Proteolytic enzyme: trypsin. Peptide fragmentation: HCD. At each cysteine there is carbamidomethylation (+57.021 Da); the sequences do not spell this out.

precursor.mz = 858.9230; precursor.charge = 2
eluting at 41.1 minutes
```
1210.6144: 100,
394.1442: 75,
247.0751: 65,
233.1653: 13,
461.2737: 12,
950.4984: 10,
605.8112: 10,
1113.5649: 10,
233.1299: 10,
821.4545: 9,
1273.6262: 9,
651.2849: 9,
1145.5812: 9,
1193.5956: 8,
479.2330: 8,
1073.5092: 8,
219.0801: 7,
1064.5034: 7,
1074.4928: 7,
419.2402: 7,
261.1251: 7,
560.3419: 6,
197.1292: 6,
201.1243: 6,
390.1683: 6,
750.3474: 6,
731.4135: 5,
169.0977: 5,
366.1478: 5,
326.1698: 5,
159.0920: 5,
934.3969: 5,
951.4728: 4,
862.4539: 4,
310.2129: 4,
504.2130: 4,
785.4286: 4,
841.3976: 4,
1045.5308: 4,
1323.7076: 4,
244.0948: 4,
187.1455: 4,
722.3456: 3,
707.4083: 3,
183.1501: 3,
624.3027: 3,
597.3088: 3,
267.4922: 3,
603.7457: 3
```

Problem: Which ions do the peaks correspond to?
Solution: y4 461.2737, y5 560.3419, y6 707.4083, y7 821.4545, y8 950.4984, y9 1113.5649, y10 1210.6144, y10 2+ 605.8112, y11 1323.7076, b2 247.0751, b3 394.1442, y10-NH3 1193.5956, a2 219.0801, a3 366.1478, internal-PY-CO 233.1299, internal-EN 244.0948, internal-PY 261.1251, internal-PYE 390.1683, internal-PYEN 504.2130, internal-PYENFV 750.3474

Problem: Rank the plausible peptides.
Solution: MDFIPYENFVSNLK [99%]

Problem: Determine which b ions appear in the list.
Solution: b2 and b3.

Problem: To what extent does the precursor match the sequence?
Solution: The calculated value is m/z 858.9187, and the resulting error is +5.0 ppm.